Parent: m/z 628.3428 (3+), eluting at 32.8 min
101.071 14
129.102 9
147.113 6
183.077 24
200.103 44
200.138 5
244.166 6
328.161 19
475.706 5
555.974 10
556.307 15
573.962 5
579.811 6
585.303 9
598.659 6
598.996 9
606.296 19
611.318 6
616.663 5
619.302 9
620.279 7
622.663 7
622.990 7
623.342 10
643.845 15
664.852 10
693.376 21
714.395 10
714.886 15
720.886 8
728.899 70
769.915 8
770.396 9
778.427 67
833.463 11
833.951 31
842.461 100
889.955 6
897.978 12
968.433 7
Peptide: AQQVAVQEQEIARREK (prob. 90%)
Modified residues: none
Calculated mass: 1882.0021 Da
Backbone bonds with an ion: 7 of 15
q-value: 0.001
Source protein: Flotillin-1 (Flot1, O08917)
Position in protein: 262-277
Taxon: Mus musculus
Precursor neutral mass: 1882.007 Da
Order not fixed by the main ion series: A1-Q2, E8-E15
Fragment annotation:
- y14^2, 842.461
- y12^2, 728.899
- y13^2, 778.427
- b2, 200.103
- y14-17^2, 833.951
- b2-17, 183.077
- y11^2, 693.376
- b3, 328.161
- y10^2, 643.845
- immonium Q, 101.071
- y15-17^2, 897.978
- y14-18^2, 833.463
- y1-18, 129.102
- y13-17^2, 769.915
- precursor-17^3, 622.663
- y9^2, 579.811
- y1, 147.113

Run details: Source organism: Mus musculus. The peptides come from proteins digested with trypsin. The spectra come from Q Exactive HF, and fragmentation was by HCD.